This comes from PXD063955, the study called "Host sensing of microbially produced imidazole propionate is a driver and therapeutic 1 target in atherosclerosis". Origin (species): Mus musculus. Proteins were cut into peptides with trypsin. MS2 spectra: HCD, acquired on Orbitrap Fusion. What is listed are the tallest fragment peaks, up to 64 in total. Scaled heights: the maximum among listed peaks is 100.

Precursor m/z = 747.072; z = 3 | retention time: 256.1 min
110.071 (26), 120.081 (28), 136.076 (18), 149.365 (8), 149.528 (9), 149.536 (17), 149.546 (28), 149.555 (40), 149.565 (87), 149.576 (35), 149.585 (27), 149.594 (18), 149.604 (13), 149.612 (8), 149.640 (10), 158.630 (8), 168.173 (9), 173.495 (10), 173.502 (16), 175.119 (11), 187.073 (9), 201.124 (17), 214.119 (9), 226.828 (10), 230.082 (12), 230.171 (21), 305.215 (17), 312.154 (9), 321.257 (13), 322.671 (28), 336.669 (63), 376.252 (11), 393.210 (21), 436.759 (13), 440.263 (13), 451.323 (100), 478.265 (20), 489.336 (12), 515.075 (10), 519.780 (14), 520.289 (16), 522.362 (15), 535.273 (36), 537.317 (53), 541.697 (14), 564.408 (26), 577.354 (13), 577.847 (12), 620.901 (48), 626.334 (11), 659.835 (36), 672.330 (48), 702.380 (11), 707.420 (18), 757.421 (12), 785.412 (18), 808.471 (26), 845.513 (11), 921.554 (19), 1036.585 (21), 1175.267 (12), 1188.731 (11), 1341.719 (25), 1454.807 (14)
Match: (tmtpro)-DN(deam)HLLGTFDLTGIPPAPR (near certain, 98%)
PTMs: a TMTpro tag on the N-terminus and deamidation on N2; Molecular formula: C95[13C]7H160N24[15N]2O30; Intensity explained: 40%; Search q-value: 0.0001; Species: Mus musculus; Precursor neutral mass: 2238.194 Da
Annotation:
- immonium H, 110.071
- immonium F, 120.081
- y1, 175.119
- cleaved tag, 305.215
- b3++, 336.669
- b4++, 393.210
- y4, 440.263
- b6++, 478.265
- b7-H2O++, 519.780
- y5-NH3, 520.289
- b2, 535.273
- y5, 537.317
- b9++, 659.835
- b3, 672.330
- y7, 707.420
- a4, 757.421
- b4, 785.412
- y8, 808.471
- y9, 921.554
- y10, 1036.585
- y13, 1341.719
- y14, 1454.807